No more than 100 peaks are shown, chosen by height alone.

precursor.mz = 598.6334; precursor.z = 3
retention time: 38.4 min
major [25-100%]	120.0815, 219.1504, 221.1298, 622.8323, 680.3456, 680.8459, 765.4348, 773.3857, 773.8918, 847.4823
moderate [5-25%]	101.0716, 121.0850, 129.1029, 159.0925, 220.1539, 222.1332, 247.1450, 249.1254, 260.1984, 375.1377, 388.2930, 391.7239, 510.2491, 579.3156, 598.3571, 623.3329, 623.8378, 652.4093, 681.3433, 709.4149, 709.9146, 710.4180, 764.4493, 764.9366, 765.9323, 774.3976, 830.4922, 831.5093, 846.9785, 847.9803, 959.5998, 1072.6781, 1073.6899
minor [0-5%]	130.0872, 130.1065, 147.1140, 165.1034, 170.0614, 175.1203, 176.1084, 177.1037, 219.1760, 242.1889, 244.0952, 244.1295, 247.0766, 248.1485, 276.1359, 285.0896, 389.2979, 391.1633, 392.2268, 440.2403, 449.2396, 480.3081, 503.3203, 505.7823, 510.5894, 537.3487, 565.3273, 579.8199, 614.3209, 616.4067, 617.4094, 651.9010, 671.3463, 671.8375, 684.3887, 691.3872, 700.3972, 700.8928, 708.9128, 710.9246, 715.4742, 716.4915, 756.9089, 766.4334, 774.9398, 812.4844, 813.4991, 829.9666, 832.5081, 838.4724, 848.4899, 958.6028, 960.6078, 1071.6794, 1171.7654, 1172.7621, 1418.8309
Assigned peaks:
ion	m/z
y1 +R	175.1203
y4 +AHG	440.2403
y7(2+) +SVR	391.7239
y8(2+) +D	449.2396
y9(2+) +L	505.7823
y10(2+) +F	579.3156
y11(2+) +S	622.8323
y12(2+) +D	680.3456
y13(2+) +W	773.3857
b2 +TF	249.1254
y11-17(2+)	614.3209
y12-18(2+)	671.3463
y12-17(2+)	671.8375
a2	221.1298
imm. F	120.0815
imm. W	159.0925
imm. F M+1	121.0850
a2 M+1	222.1332
y7(2+) M+1	392.2268
y10(2+) M+1	579.8199
y11(2+) M+1	623.3329
y11(2+) M+2	623.8378
y12(2+) M+1	680.8459
y12(2+) M+2	681.3433
y13(2+) M+1	773.8918
y13(2+) M+2	774.3976
Candidate sequences:
#1 TFWDSFLDSVRAHGR | confident
Mods: none
Calculated monoisotopic mass: 1792.8645 Da
Precursor mass error: +7.7 ppm
Explained intensity: 54%
Bonds covered: 9 of 14
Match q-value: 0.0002
Protein match: Heterodisulfide reductase subunit C (C3Y92_00555, A0A4P6HL63)
Position in protein: 113-127
Measured neutral mass: 1792.878 Da
Likely co-fragmented peptide: VFQDMVLKDVLDKLK [z=3] - y1 147.1140, b2 247.1450, y2 260.1984, y3 388.2930, y4 503.3203, y5 616.4067, y6 715.4742, y8 958.6028, y9 1071.6794

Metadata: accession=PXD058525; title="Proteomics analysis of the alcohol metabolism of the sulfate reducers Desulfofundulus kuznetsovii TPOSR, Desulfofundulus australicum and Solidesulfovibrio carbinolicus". Sample conditions: material: cells; genotype: wild type; treatment: electron donor: ethanol; dose: 20 mM; medium: sulfate basal medium with cobalt and vitamin B12; time: mid-exponential phase. The protein sample was treated with trypsin for digestion. Mass spectrometer: Orbitrap Exploris 480. Fragmentation method: HCD.